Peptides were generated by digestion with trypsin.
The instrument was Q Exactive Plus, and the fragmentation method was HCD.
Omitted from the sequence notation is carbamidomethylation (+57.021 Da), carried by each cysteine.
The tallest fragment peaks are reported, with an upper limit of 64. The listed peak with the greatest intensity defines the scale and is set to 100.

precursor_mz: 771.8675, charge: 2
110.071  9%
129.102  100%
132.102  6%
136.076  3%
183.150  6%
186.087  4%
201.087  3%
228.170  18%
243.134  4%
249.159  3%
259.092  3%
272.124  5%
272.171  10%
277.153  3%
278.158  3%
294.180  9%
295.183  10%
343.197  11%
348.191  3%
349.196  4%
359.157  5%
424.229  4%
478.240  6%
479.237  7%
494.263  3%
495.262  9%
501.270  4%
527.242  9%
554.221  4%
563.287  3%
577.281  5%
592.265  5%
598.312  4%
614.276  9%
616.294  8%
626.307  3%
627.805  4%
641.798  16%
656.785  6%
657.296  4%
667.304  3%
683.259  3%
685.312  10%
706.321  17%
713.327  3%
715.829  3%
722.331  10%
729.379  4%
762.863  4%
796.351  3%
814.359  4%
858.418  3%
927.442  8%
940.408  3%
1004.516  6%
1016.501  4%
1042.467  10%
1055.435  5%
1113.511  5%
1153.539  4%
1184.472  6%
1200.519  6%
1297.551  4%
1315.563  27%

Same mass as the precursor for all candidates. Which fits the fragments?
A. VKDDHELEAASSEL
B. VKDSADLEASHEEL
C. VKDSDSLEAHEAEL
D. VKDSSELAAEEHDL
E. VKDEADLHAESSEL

Chosen: B (VKDSADLEASHEEL).

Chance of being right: 0.99
Peak labels:
m/z 110.07: H immonium
m/z 132.10: y_1
m/z 201.09: internal EA
m/z 228.17: b_2
m/z 243.13: y_2-H2O
m/z 259.09: internal EE
m/z 343.20: b_3
m/z 501.27: b_5
m/z 527.24: y_4
m/z 577.28: b_11 2+
m/z 614.28: y_5
m/z 616.29: b_6
m/z 641.80: b_12 2+
m/z 667.30: y_6-H2O
m/z 685.31: y_6
m/z 706.32: b_13 2+
m/z 713.33: y_13-H2O 2+
m/z 722.33: y_13 2+
m/z 729.38: b_7
m/z 762.86: p-H2O 2+
m/z 796.35: y_7-H2O
m/z 814.36: y_7
m/z 858.42: b_8
m/z 927.44: y_8
m/z 1016.50: b_10
m/z 1042.47: y_9
m/z 1113.51: y_10
m/z 1153.54: b_11
m/z 1200.52: y_11
m/z 1297.55: y_12-H2O
m/z 1315.56: y_12